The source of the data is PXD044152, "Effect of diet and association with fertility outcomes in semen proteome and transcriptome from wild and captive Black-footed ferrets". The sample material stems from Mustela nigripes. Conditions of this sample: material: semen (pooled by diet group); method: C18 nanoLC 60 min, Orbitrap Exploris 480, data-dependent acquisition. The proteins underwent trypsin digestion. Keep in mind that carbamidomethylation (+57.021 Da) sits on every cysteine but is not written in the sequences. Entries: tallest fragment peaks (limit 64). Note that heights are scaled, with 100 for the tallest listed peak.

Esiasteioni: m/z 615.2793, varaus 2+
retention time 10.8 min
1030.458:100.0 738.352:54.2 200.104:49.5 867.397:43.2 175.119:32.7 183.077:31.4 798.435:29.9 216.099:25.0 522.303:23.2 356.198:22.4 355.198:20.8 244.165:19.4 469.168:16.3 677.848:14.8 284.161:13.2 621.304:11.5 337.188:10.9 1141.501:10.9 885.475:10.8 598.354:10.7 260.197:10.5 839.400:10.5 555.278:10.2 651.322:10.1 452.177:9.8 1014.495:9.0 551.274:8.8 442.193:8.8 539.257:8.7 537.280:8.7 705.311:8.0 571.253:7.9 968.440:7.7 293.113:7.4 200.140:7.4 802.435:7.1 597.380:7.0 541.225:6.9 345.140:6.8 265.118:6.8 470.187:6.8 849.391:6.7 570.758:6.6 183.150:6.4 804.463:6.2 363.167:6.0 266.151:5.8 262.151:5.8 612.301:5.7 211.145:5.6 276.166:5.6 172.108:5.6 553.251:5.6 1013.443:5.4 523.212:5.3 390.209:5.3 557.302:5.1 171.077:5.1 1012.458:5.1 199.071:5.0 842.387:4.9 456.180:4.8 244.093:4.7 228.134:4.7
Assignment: AQYESNFNTR [confident, 99%]
Modifications: none
Molecular formula: C52H76N16O19
Calculated mass: 1228.5473 Da
Precursor mass error: -2.6 ppm
Explained intensity: 51%
Backbone bonds with an ion: 8 of 9
Source protein: Lysozyme C, milk isozyme (LOC101678467, M3YU13)
Position in protein: 51-60
Neutral mass: 1228.544 Da
Order not shown by the fragments: A1-Q2
Annotation:
1030.458:100.0(y8) 738.352:54.2(y6) 200.104:49.5(b2) 867.397:43.2(y7) 175.119:32.7(y1) 183.077:31.4(b2-NH3) 798.435:29.9(unassigned) 216.099:25.0(int. NT) 522.303:23.2(unassigned) 356.198:22.4(unassigned) 355.198:20.8(unassigned) 244.165:19.4(unassigned) 469.168:16.3(unassigned) 677.848:14.8(unassigned) 284.161:13.2(unassigned) 621.304:11.5(unassigned) 337.188:10.9(unassigned) 1141.501:10.9(y9-NH3) 885.475:10.8(unassigned) 598.354:10.7(unassigned) 260.197:10.5(unassigned) 839.400:10.5(unassigned) 555.278:10.2(unassigned) 651.322:10.1(y5) 452.177:9.8(unassigned) 1014.495:9.0(unassigned) 551.274:8.8(unassigned) 442.193:8.8(unassigned) 539.257:8.7(unassigned) 537.280:8.7(y4) 705.311:8.0(unassigned) 571.253:7.9(y9-NH3^2) 968.440:7.7(unassigned) 293.113:7.4(int. YE) 200.140:7.4(unassigned) 802.435:7.1(unassigned) 597.380:7.0(unassigned) 541.225:6.9(unassigned) 345.140:6.8(unassigned) 265.118:6.8(int. YE-CO) 470.187:6.8(unassigned) 849.391:6.7(y7-H2O) 570.758:6.6(y9-H2O^2) 183.150:6.4(unassigned) 804.463:6.2(unassigned) 363.167:6.0(b3) 266.151:5.8(unassigned) 262.151:5.8(unassigned) 612.301:5.7(unassigned) 211.145:5.6(unassigned) 276.166:5.6(y2) 172.108:5.6(a2) 553.251:5.6(unassigned) 1013.443:5.4(y8-NH3) 523.212:5.3(unassigned) 390.209:5.3(y3) 557.302:5.1(unassigned) 171.077:5.1(unassigned) 1012.458:5.1(y8-H2O) 199.071:5.0(unassigned) 842.387:4.9(unassigned) 456.180:4.8(unassigned) 244.093:4.7(unassigned) 228.134:4.7(unassigned)